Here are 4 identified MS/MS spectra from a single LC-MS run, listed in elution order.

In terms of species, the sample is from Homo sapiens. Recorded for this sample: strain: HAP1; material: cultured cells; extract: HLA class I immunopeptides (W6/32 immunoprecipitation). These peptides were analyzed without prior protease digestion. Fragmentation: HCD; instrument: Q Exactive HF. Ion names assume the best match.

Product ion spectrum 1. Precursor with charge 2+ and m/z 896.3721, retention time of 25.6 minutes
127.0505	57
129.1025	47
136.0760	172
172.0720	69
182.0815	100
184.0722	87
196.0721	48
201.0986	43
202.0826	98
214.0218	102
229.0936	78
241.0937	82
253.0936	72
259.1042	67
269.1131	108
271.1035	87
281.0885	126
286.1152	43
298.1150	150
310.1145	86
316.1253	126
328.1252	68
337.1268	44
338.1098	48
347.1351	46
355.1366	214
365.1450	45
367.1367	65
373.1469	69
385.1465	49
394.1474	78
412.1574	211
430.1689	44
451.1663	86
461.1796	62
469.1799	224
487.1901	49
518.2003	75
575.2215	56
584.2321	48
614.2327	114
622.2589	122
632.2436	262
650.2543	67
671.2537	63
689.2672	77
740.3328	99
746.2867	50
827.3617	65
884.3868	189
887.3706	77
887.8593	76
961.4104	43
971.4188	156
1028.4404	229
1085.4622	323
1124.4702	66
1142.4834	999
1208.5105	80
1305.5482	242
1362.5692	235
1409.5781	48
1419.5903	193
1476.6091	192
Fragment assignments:
  182.08 y_1 +Y
  269.11 y_2 +S
  584.23 y_7
  740.33 y_8 +R
  827.36 y_9 +S
  884.39 y_10 +G
  971.42 y_11 +S
  1028.44 y_12 +G
  1085.46 y_13 +G
  1142.48 y_14 +G
  1305.55 y_15 +Y
  1362.57 y_16 +G
  1419.59 y_17 +G
  1476.61 y_18 +G
  172.07 b_3 +GGG
  229.09 b_4 +G
  316.13 b_5 +S
  373.15 b_6 +G
  430.17 b_7 +G
  487.19 b_8 +G
  650.25 b_9 +Y
  1208.51 b_16
  1409.58 b_19 +GGS
  365.15 y_4-H2O
  1124.47 y_14-H2O
  298.12 b_5-H2O
  355.14 b_6-H2O
  412.16 b_7-H2O
  469.18 b_8-H2O
  632.24 b_9-H2O
  689.27 b_10-H2O
  746.29 b_11-H2O
  201.10 a_4
  622.26 a_9
  887.37 prec-H2O 2+
  887.86 prec-NH3 2+
  184.07 internal GGS-H2O
  202.08 internal GGS
  259.10 internal GGGS
  136.08 immonium Y
Assignment: GGGGSGGGYGGGSGSRGGSGGSY
Match confidence: 0.99
Other possibilities: n/a
Elemental formula: C69H102N26O31; Species: Homo sapiens; Order not shown by the fragments: G17-S19

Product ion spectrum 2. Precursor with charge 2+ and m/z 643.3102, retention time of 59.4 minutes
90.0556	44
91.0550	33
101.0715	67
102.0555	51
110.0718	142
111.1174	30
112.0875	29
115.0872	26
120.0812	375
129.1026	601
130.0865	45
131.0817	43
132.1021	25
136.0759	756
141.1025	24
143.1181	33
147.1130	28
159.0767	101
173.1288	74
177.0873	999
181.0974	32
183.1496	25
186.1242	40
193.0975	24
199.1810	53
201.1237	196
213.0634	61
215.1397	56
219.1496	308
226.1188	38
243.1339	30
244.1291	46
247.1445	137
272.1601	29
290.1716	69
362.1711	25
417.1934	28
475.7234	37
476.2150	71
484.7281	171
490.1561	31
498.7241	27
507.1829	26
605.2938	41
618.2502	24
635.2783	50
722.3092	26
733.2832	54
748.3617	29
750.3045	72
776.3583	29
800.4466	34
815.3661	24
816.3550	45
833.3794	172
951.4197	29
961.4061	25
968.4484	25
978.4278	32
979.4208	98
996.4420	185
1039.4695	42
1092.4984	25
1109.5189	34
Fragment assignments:
  90.06 y_1 +A
  177.09 y_2 +S
  290.17 y_3 +I
  1039.47 y_10
  247.14 b_2 +VF
  362.17 b_3 +D
  605.29 b_5 +KD
  776.36 b_7 +GN
  833.38 b_8 +G
  417.19 b_8 2+
  996.44 b_9 +Y
  498.72 b_9 2+
  1109.52 b_10 +I
  159.08 y_2-H2O
  272.16 y_3-H2O
  815.37 b_8-H2O
  816.36 b_8-NH3
  978.43 b_9-H2O
  979.42 b_9-NH3
  1092.50 b_10-NH3
  219.15 a_2
  748.36 a_7
  968.45 a_9
  173.13 internal IS-CO
  201.12 internal IS
  244.13 internal DK
  120.08 immonium F
  136.08 immonium Y
Assignment: VFDKDGNGYISA
Match confidence: 0.99
Other possibilities: n/a
Elemental formula: C57H84N14O20; Species: Homo sapiens; Order not shown by the fragments: V1-F2, K4-D5, G6-N7

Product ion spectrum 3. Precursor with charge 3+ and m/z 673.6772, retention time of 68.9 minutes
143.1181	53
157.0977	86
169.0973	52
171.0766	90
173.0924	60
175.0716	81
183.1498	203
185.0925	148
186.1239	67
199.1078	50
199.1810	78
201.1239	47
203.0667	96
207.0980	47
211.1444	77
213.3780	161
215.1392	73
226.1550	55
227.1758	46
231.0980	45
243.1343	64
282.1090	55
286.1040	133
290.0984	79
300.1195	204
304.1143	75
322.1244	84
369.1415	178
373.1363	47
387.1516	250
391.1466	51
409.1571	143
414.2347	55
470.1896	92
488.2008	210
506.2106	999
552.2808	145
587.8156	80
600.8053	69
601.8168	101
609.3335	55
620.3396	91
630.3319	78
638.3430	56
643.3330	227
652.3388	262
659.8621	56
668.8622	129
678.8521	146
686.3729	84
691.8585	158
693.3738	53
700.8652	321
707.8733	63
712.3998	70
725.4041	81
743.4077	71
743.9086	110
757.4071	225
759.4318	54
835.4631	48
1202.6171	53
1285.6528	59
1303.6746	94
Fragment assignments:
  207.10 y_2 +ST
  322.12 y_3 +D
  409.16 y_4 +S
  506.21 y_5 +P
  552.28 b_10 2+
  1202.62 b_11 +V
  601.82 b_11 2+
  1303.67 b_12 +T
  652.34 b_12 2+
  700.87 b_13 2+ +P
  757.41 b_14 2+ +I
  304.11 y_3-H2O
  391.15 y_4-H2O
  488.20 y_5-H2O
  1285.65 b_12-H2O
  643.33 b_12-H2O 2+
  691.86 b_13-H2O 2+
  157.10 internal PS-CO
  175.07 internal SD-CO
  183.15 internal PI-CO
  185.09 internal PS
  199.11 internal TP
  201.12 internal VT
  203.07 internal SD
  211.14 internal PI
  215.14 internal IE-CO
  243.13 internal IE
  282.11 internal PSD-H2O
  290.10 internal SDS
  300.12 internal PSD
  387.15 internal PSDS
Assignment: SGM[Oxidation]KIGRIEDVTPIPSDST
Match confidence: 0.90
Other possibilities: n/a
Elemental formula: C84H143N23O32S; Species: Homo sapiens; Order not shown by the fragments: S1-D10, S18-T19

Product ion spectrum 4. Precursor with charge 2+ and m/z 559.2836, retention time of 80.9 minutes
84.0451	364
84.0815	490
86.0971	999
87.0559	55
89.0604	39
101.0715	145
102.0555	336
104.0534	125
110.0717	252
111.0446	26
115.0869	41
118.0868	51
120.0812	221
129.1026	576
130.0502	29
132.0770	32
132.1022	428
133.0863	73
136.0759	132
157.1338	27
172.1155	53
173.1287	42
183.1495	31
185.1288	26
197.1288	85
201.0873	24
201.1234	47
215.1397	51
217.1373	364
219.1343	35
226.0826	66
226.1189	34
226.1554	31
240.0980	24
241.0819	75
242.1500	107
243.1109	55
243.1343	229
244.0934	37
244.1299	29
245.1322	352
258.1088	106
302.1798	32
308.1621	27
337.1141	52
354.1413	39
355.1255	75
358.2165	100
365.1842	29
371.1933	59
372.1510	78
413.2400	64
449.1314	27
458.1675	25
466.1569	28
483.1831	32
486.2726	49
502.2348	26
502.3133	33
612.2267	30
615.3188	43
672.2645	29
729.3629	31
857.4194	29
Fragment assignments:
  132.10 y_1 +L
  245.13 b_2 +ML
  358.22 b_3 +I
  486.27 b_4 +Q
  615.32 b_5 +E
  729.36 b_6 +N
  857.42 b_7 +Q
  243.13 y_2-H2O
  371.19 y_3-H2O
  217.14 a_2
  354.14 internal QEN-H2O
  372.15 internal QEN
  84.05 immonium E-H2O
  86.10 immonium L/I
  87.06 immonium N
  101.07 immonium Q
  102.06 immonium E
  104.05 immonium M
Assignment: MLIQENQEL
Match confidence: 0.95
Other possibilities: n/a
Elemental formula: C47H80N12O17S; Species: Homo sapiens; Order not shown by the fragments: M1-L2